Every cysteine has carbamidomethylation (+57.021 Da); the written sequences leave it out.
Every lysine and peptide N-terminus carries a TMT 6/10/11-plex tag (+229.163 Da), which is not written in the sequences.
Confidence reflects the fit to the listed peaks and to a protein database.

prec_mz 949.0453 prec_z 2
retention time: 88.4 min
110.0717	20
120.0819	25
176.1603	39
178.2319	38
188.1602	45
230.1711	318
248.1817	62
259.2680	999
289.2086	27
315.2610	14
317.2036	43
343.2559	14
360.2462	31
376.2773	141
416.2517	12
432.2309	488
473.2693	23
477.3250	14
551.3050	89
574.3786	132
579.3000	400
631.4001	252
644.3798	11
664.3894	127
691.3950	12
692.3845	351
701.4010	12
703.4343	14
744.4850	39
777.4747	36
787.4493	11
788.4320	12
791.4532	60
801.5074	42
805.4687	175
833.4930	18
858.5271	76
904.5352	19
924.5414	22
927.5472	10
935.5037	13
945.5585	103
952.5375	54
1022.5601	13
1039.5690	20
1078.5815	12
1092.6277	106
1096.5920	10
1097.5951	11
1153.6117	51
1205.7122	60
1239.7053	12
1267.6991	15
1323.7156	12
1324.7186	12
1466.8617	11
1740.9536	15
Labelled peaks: 376.2773 (y1), 477.3250 (y2), 574.3786 (y3), 631.4001 (y4), 744.4850 (y5), 801.5074 (y6), 858.5271 (y7), 945.5585 (y8), 1092.6277 (y9), 1205.7122 (y10), 317.2036 (b1), 432.2309 (b2), 579.3000 (b3), 692.3845 (b4), 805.4687 (b5), 952.5375 (b6), 1039.5690 (b7), 1096.5920 (b8), 1153.6117 (b9), 1323.7156 (b11), 927.5472 (y8-H2O), 1078.5815 (b8-H2O), 289.2086 (a1), 551.3050 (a3), 664.3894 (a4), 777.4747 (a5), 924.5414 (a6), 120.0819 (immonium F), 230.1711 (intact tag), 1097.5951 (b8 iso1), 1324.7186 (b11 iso1)
Assignment: SDFIIFSGGLGPTK
Conf.: 0.99
Calculated mass: 1896.0762 Da | Precursor error: -0.1 ppm | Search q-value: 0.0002 | Protein's organism: Bacillus subtilis | Precursor neutral mass: 1896.076 Da | Residues whose order the peaks leave open: none

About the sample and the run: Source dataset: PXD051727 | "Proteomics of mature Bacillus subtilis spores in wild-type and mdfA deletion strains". organism=Bacillus subtilis PY79. Sample conditions: strain: PY79; material: mature spores; extract: high pH reversed-phase peptide fraction; fraction: 7. Protease: trypsin. The spectra were recorded on Orbitrap Fusion.